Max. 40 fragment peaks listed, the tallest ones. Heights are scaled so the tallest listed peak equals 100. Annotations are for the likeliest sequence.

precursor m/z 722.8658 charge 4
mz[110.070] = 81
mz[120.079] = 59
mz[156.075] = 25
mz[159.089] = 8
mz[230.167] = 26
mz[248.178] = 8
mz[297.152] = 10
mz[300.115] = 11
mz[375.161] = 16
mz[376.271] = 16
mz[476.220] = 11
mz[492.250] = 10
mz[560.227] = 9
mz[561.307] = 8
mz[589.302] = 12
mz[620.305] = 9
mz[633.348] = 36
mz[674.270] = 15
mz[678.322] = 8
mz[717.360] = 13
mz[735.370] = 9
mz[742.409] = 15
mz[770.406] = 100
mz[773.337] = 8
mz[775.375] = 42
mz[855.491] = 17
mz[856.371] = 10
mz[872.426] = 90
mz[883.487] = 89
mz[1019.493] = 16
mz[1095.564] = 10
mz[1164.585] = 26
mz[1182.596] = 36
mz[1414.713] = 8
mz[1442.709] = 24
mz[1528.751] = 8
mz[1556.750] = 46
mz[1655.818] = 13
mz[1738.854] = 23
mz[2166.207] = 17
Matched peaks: [(110.070, "imm H"), (120.079, "imm F"), (156.075, "y1"), (230.167, "tag ion"), (300.115, "PDS internal"), (375.161, "PYN internal"), (476.220, "PPSGH internal"), (492.250, "PSGHL internal"), (560.227, "PDSPY internal"), (589.302, "PPSGHL internal"), (620.305, "PSGHLQ internal"), (633.348, "b4"), (674.270, "PDSPYN internal"), (678.322, "y6"), (742.409, "a5"), (770.406, "b5"), (775.375, "y7"), (855.491, "a6"), (872.426, "y8"), (883.487, "b6"), (1019.493, "y9"), (1095.564, "b8"), (1164.585, "b9-H2O"), (1182.596, "b9"), (1414.713, "a11"), (1442.709, "b11"), (1528.751, "a12"), (1556.750, "b12"), (1655.818, "b13"), (1738.854, "b14-H2O")]
First choice: [+229.1629]-FAGQHIPDSPYNVTIFPPSGHLQH
Confidence: 99%
Formula: C131[13C]4H195N34[15N]O36
Theoretical neutral mass: 2887.4609 Da
Matched intensity: 89%
Cleavages seen: 13 of 23
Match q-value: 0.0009
Source protein: Calponin-homology (CH) domain-containing protein (NEMVEDRAFT_v1g239614, A7RNL3)
Cleavage: one end was not made by the enzyme
Stretches of unproven order: F1-Q4, P7-D8, P10-Y11, T14-I15, S19-Q23

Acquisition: Derived from Nematostella vectensis. Recorded for this sample: material: decellularized mesoglea (extracellular matrix). Digestion protease: trypsin. Tandem mass spectra were obtained on Q Exactive.